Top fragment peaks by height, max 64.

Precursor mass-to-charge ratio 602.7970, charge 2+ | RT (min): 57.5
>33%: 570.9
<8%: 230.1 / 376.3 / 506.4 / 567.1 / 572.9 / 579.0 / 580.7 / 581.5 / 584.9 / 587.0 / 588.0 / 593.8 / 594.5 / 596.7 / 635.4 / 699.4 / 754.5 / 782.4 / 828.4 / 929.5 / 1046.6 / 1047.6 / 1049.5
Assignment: [+229.1629]-FEEFM[+15.9949]TR
Confidence: 0.90
PTMs: a TMT 6/10/11-plex tag on the N-terminus and oxidation on M5
Chemical formula: C51[13C]4H82N11[15N]O16S
Calculated mass: 1203.5797 Da
Intensity explained: 11%
Cleavages seen: 4 of 6
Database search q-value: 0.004
Neutral mass: 1203.579 Da
Peak identities:
506.4: b2+
593.8: precursor-H2O++
635.4: b3+
754.5: a4+
782.4: b4+
929.5: b5+

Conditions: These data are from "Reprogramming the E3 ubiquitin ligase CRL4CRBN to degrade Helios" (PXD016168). The sample is from Homo sapiens. Recorded for this sample: run type: fraction series; strain: Jurkat; material: cells; health: T-cell acute lymphoblastic leukemia cell line; time: 4 hours; tmt channels: vehicle (DMSO) x3, ALV1 1 µM, ALV2 1 µM; fraction: 22. The proteins had been digested by trypsin. Spectra were acquired by CID fragmentation; the instrument was Orbitrap Fusion Lumos. Fragment masses are of low resolution, good to about 0.5 m/z.